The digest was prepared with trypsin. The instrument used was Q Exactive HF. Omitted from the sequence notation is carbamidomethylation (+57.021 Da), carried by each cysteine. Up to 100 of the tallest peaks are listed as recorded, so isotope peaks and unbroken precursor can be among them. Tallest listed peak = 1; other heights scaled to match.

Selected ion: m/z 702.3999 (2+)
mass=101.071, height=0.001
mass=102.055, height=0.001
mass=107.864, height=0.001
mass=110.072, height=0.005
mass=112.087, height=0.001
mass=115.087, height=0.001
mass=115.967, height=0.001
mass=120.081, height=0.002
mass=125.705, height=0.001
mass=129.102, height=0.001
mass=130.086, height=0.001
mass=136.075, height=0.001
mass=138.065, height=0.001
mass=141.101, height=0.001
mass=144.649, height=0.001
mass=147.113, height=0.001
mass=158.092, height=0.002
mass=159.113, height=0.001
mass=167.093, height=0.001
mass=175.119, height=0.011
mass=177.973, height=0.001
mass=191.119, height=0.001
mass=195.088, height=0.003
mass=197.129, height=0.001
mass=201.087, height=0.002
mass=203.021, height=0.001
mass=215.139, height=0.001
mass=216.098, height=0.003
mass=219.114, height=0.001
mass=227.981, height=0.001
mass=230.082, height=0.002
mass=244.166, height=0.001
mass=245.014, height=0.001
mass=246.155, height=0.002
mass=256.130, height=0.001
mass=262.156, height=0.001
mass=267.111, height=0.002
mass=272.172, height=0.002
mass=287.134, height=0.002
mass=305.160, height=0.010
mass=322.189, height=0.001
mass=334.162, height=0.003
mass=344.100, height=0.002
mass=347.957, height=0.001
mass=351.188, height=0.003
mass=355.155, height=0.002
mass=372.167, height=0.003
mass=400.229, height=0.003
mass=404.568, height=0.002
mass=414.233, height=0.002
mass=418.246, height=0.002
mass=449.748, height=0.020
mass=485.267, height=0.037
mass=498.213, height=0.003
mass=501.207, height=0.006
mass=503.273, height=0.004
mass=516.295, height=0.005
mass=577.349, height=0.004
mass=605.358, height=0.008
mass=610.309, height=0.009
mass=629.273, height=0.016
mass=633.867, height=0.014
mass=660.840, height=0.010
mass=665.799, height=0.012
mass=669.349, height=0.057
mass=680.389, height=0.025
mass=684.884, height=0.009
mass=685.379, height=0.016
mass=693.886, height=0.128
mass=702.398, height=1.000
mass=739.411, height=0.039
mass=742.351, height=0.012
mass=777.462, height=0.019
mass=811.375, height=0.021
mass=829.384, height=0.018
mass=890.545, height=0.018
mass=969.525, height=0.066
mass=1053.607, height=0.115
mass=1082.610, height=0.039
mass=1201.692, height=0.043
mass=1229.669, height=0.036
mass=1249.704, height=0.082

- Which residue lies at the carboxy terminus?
  R (arginine).

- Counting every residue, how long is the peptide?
  Residue count: 12.

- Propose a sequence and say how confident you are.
  #1 HGRYLTVAAIFR (prob. 0.99)

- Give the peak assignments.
  imm. H at 110.072; imm. R-NH3 at 112.087; imm. F at 120.081; imm. Y at 136.075; y1-NH3 at 158.092; a2 at 167.093; y1 at 175.119; b2 at 195.088; int(LT-H2O) at 197.129; int(LT) at 215.139; y2-NH3 at 305.160; y2 at 322.189; b3-NH3 at 334.162; b3 at 351.188; b7++ at 414.233; y3-NH3 at 418.246; b8++ at 449.748; b9++ at 485.267; y5 at 577.349; y10++ at 605.358; b5-NH3 at 610.309; y11++ at 633.867; parent-NH3++ at 693.886; parent++ at 702.398; y7 at 777.462; y8 at 890.545; b9 at 969.525; y9 at 1053.607; b10 at 1082.610; b11 at 1229.669; y11-NH3 at 1249.704

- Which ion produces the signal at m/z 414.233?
  m/z 414.233 is due to b7++, that is, the first 7 residues (HGRYLTV), charge 2+.